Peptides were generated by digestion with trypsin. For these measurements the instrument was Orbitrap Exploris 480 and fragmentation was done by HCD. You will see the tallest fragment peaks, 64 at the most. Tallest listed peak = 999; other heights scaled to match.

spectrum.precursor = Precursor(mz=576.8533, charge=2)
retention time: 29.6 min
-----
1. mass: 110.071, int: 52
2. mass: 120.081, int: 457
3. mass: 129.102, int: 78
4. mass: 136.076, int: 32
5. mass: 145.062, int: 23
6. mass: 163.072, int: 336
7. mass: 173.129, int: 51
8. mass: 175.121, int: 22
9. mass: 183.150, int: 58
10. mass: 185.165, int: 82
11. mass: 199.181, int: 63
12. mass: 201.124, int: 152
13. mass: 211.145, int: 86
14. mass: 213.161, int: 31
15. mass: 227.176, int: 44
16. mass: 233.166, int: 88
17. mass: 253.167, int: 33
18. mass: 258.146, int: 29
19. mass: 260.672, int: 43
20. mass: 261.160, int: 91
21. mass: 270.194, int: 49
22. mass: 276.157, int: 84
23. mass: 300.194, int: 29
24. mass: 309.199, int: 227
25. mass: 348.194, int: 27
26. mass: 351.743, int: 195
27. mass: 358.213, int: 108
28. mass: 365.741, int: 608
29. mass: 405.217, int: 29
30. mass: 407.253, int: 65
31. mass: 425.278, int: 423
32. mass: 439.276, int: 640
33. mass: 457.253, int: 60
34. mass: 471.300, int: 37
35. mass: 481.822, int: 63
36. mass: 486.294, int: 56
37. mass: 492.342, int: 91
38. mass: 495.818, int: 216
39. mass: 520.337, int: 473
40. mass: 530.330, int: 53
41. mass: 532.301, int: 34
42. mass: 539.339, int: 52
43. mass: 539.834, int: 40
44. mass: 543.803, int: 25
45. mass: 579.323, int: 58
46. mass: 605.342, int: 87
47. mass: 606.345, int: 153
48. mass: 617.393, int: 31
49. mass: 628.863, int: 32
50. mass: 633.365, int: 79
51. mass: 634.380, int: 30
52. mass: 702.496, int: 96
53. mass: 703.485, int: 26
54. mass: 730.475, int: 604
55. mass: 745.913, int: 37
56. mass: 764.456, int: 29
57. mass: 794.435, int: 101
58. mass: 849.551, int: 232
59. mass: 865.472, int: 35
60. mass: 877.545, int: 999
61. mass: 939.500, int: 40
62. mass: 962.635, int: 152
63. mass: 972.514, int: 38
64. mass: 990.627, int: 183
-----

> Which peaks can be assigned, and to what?
y2 +SG = 163.072 | y3 +L = 276.157 | y6 +PLF = 633.365 | b2 +IR = 270.194 | b3 +H = 407.253 | b4 +L = 520.337 | b5 +P = 617.393 | b5^2 = 309.199 | b6 +L = 730.475 | b6^2 = 365.741 | b7 +F = 877.545 | b7^2 = 439.276 | b8 +L = 990.627 | b8^2 = 495.818 | b9^2 +S = 539.339 | y2-H2O = 145.062 | y3-H2O = 258.146 | y4-H2O = 405.217 | b2-NH3 = 253.167 | b5-H2O^2 = 300.194 | b9-H2O^2 = 530.330 | a4 = 492.342 | a7 = 849.551 | a8 = 962.635 | internal LS-CO = 173.129 | internal LP-CO = 183.150 | internal LS = 201.124 | internal LP = 211.145 | internal LF-CO = 233.166 | internal LF = 261.160 | internal FLS = 348.194 | internal PLF = 358.213 | internal LPLF = 471.300 | Imm-H = 110.071 | Imm-F = 120.081

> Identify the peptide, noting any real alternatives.
* IRHLPLFLSG: 0.99